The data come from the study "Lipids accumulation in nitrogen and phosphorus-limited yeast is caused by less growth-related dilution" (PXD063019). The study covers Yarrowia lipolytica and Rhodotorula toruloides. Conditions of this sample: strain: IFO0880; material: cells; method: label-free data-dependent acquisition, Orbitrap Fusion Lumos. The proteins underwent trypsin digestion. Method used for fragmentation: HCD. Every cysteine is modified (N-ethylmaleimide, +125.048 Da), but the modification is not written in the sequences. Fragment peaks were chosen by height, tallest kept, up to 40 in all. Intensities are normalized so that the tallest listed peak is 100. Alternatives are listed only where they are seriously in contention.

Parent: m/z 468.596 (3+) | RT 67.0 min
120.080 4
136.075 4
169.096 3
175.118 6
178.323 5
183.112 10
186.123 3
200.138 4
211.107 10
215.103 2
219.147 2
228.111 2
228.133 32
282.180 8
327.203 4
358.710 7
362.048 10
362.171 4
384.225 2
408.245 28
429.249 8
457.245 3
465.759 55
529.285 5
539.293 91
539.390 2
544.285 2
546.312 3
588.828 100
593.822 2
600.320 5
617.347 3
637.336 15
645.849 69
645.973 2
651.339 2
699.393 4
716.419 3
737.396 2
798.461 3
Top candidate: LNVFDVVAGGTRR
Certainty: 0.99
Modified residues: none; Theoretical neutral mass: 1402.7681 Da; Matched intensity: 86%; Backbone bonds with an ion: 9 of 12; Stretches of unproven order: G9-R12
Peaks accounted for:
Imm-F: 120.080
y1: 175.118
a2: 200.138
b2-NH3: 211.107
DV internal: 215.103
b2: 228.133
b3: 327.203
y7 2+: 358.710
VFD internal: 362.171
y8 2+: 408.245
b4-NH3: 457.245
y9 2+: 465.759
y5-NH3: 529.285
y10 2+: 539.293
y5: 546.312
y11 2+: 588.828
y6-NH3: 600.320
y6: 617.347
y12-NH3 2+: 637.336
y12 2+: 645.849
y7-NH3: 699.393
y7: 716.419
y8-NH3: 798.461